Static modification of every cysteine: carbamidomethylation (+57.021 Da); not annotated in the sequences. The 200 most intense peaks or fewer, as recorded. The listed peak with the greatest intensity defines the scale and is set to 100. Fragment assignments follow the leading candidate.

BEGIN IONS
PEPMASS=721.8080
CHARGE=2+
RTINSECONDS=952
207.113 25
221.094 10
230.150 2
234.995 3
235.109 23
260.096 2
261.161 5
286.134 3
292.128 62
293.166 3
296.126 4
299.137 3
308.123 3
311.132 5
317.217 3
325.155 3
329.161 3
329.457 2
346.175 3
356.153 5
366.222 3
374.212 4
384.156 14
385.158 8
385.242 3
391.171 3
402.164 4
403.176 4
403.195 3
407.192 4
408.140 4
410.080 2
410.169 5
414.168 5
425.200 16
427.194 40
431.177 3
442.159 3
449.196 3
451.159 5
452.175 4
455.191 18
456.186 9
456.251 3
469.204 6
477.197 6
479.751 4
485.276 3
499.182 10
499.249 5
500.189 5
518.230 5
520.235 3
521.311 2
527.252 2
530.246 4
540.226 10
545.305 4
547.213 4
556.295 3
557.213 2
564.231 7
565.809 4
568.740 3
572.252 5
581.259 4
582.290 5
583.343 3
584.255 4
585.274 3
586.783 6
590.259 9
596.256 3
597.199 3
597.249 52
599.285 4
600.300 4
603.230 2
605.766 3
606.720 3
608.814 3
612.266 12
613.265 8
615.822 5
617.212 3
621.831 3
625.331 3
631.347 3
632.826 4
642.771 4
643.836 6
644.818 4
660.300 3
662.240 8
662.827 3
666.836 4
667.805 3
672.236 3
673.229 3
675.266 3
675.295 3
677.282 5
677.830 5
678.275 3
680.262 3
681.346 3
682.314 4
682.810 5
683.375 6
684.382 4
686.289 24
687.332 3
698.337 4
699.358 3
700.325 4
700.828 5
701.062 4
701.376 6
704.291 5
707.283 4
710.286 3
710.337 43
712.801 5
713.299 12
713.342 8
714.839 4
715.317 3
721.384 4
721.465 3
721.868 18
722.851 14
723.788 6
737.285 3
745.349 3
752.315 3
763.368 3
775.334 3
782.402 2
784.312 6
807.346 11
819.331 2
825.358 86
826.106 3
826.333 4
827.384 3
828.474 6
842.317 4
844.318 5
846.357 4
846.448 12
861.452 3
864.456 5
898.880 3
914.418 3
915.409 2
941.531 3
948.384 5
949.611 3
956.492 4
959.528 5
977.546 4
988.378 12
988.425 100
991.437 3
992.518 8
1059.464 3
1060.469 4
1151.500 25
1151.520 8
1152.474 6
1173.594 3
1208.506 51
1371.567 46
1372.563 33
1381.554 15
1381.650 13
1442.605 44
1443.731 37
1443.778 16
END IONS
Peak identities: y_3 425.200, y_4 540.226, y_5 597.249, y_6 710.337, y_7 825.358, y_8 988.425, y_9 1151.500, y_10 1208.506, y_11 1371.567, y_11++ 686.289, b_2 235.109, b_3 292.128, b_4 455.191, b_7 846.357, y_3-H2O 407.192, y_7-H2O 807.346, y_11-H2O++ 677.282, a_2 207.113, a_4 427.194, precursor-H2O++ 712.801, precursor-NH3++ 713.299, precursor 1442.605, internal YGY 384.156, internal YYD 442.159, internal GYYD 499.182, internal YGYY 547.213, internal YGY M+1 385.158, internal GYYD M+1 500.189, y_11 M+1 1372.563
Candidate peptides:
* AYGYYDLGDYDK (prob. 99%)
Mods: none
Monoisotopic mass: 1441.6038 Da
Bond coverage: 9 of 11
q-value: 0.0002
Protein match: Type II and III secretion system protein (Amuc_1098, B2UR39)
Neutral mass: 1441.601 Da
Specificity: one end was not made by the enzyme
Order not shown by the fragments: Y10-K12

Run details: The sample was obtained from Akkermansia muciniphila ATCC BAA-835. Recorded for this sample: strain: ATCC BAA-835; treatment: monoculture; medium: BHI base medium; material: cell pellet; time: 24 h. The peptides result from digestion with trypsin. The instrument in this experiment was timsTOF Pro.